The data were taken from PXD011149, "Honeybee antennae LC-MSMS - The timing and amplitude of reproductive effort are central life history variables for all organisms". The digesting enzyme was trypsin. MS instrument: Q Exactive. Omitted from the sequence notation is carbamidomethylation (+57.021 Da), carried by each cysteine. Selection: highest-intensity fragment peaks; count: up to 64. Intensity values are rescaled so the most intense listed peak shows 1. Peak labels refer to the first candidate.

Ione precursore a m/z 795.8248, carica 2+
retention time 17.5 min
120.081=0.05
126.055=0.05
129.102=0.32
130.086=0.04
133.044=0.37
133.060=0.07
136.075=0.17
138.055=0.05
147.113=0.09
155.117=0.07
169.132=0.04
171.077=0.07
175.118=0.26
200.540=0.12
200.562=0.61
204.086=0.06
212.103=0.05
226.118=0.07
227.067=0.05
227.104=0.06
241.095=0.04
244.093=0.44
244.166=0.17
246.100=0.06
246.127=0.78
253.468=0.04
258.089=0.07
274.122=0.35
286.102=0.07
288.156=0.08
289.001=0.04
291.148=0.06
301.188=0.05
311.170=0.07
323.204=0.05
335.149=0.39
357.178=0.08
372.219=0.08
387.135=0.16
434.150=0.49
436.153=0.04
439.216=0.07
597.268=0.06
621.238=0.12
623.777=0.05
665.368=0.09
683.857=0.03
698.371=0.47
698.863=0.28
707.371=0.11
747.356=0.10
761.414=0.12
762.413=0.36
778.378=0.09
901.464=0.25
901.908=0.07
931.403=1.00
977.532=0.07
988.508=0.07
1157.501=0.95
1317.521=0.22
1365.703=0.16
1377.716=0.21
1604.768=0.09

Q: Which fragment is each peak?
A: {"y1": 175.118, "y2": 335.149, "y5": 621.238, "y8": 931.403, "y10": 1157.501, "y11": 1317.521, "b2": 274.122, "b3": 434.150, "a1": 133.044, "a2": 246.127, "PN internal": 212.103, "PE internal": 227.104, "CP internal": 258.089, "PNV internal": 311.170, "CPE internal": 387.135}

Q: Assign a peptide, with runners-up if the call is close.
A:
1) CLCPEPNVGNDCR	0.99

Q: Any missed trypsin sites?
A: No.

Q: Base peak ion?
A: That's y8 at m/z 931.403, in other words the last 8 residues (PNVGNDCR), charge 1+.

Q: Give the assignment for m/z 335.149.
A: The annotation at m/z 335.149 is y2, which stands for the last 2 residues (CR), charge 1+.